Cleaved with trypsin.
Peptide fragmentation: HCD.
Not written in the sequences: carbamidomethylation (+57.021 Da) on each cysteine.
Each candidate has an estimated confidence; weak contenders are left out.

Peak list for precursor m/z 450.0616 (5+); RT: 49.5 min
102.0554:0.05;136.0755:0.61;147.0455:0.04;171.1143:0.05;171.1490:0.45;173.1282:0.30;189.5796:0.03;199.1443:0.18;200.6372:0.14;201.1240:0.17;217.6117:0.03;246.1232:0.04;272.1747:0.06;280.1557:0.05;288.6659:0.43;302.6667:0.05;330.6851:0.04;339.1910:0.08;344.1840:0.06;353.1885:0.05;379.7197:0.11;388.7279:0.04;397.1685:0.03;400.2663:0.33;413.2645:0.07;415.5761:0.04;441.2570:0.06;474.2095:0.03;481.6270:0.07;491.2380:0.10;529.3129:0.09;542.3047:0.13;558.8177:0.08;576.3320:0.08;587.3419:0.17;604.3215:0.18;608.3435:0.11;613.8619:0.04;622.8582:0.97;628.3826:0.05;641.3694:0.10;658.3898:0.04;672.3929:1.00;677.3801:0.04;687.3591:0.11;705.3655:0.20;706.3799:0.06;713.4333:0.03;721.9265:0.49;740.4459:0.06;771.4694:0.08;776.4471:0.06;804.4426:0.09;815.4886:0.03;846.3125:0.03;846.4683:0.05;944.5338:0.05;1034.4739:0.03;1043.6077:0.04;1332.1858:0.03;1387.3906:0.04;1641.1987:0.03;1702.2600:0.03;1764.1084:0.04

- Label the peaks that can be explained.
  {"400.2663": "y3 +PRK", "200.6372": "y3²⁺", "529.3129": "y4 +E", "628.3826": "y5 +V", "587.3419": "y9²⁺", "622.8582": "y10²⁺ +A", "415.5761": "y10³⁺", "672.3929": "y11²⁺ +V", "721.9265": "y12²⁺ +V", "481.6270": "y12³⁺", "771.4694": "y13²⁺ +V", "217.6117": "b3²⁺ +YNR", "491.2380": "b4 +G", "246.1232": "b4²⁺", "604.3215": "b5 +L", "302.6667": "b5²⁺", "705.3655": "b6 +T", "353.1885": "b6²⁺", "804.4426": "b7 +V", "613.8619": "y10-H2O²⁺", "474.2095": "b4-NH3", "687.3591": "b6-H2O", "344.1840": "b6-H2O²⁺", "776.4471": "a7", "171.1143": "GL internal", "171.1490": "VV-CO internal", "173.1282": "TV-CO internal", "199.1443": "VV internal", "201.1240": "TV internal", "441.2570": "NRGL internal", "102.0554": "imm(E)", "136.0755": "imm(Y)"}

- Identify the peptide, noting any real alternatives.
  YNRGLTVVVAFRELVEPRK
Certainty: 99%

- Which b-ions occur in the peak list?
  b3, b4, b5, b6 and b7.

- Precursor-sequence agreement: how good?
  Calculated m/z 450.0612 implies an error of +0.9 ppm.